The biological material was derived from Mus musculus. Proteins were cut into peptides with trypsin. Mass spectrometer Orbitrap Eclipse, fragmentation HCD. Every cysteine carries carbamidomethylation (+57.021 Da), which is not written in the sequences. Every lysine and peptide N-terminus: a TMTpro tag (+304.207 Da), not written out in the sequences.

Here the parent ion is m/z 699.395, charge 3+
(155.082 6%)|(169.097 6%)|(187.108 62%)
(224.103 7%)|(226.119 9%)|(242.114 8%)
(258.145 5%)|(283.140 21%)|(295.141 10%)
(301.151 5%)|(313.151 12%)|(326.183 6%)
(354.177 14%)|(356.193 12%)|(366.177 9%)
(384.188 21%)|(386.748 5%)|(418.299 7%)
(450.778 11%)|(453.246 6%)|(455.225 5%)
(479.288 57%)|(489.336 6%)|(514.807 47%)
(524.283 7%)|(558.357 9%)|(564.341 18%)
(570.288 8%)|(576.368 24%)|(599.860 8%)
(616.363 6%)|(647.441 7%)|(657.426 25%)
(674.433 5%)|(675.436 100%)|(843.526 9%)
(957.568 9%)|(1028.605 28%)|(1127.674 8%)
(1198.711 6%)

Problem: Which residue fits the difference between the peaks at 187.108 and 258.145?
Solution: The gap is 71.037, which matches alanine (A), residue mass 71.037.

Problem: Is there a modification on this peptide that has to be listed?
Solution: None.

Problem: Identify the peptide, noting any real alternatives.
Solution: LASVPAGGAVAVSAAPGSAAPA [99%]

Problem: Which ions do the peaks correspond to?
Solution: 675.436 b4 | 187.108 y2 | 1028.605 b9 | 657.426 b4-H2O | 576.368 b3 | 283.140 int PAGG | 384.188 int PGSAA | 354.177 int PAGGA | 313.151 int APGS | 957.568 b8 | 843.526 b6 | 226.119 int PAG | 558.357 b3-H2O | 570.288 y7 | 242.114 int PGS | 1127.674 b10 | 647.441 a4 | 418.299 b1 | 224.103 int PGS-H2O | 453.246 int PAGGAV | 489.336 b2 | 1198.711 b11 | 169.097 y2-H2O | 155.082 int PG | 455.225 y6-H2O | 258.145 y3

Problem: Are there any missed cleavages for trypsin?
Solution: There are none.